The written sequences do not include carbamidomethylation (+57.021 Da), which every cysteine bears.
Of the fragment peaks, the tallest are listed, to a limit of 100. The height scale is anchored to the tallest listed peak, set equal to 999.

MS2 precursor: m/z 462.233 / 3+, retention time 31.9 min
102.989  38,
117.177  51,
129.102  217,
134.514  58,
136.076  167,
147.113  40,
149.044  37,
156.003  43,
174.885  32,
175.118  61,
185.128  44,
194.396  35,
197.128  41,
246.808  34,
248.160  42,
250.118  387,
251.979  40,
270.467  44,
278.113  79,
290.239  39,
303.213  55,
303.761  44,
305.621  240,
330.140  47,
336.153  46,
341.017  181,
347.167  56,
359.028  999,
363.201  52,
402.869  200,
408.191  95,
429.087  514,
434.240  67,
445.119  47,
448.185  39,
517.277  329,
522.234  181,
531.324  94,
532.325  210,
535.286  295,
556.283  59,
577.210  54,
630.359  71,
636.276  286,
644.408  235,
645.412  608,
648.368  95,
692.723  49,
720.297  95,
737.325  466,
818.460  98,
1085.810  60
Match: KAYATITNNCTK
Assignment confidence: confident
PTMs: only the fixed ones
Elemental formula: C58H97N17O20S
Calculated mass: 1383.6816 Da
Bond coverage: 9 of 11
Source protein: Titin (Ttn, A2ASS6)
Protein positions: 27032-27043
Precursor neutral mass: 1383.677 Da
Residues the ladder does not order: K1-Y3
Explained peaks:
* 147.11 = y1
* 248.16 = y2
* 408.19 = y3
* 522.23 = y4
* 636.28 = y5
* 737.33 = y6
* 363.20 = b3
* 434.24 = b4
* 535.29 = b5
* 648.37 = b6
* 129.10 = y1-H2O
* 720.30 = y6-NH3
* 517.28 = b5-H2O
* 630.36 = b6-H2O
* 330.14 = internal TNN
* 336.15 = internal YAT
* 136.08 = Imm-Y

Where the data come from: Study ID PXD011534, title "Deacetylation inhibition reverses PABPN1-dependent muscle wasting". The sample derives from Mus musculus. Experimental condition: genotype: PABPN1 knockdown (shRNA); extract: acetyl-lysine peptide enrichment. Peptides were produced with trypsin as the protease. MS used: Q Exactive.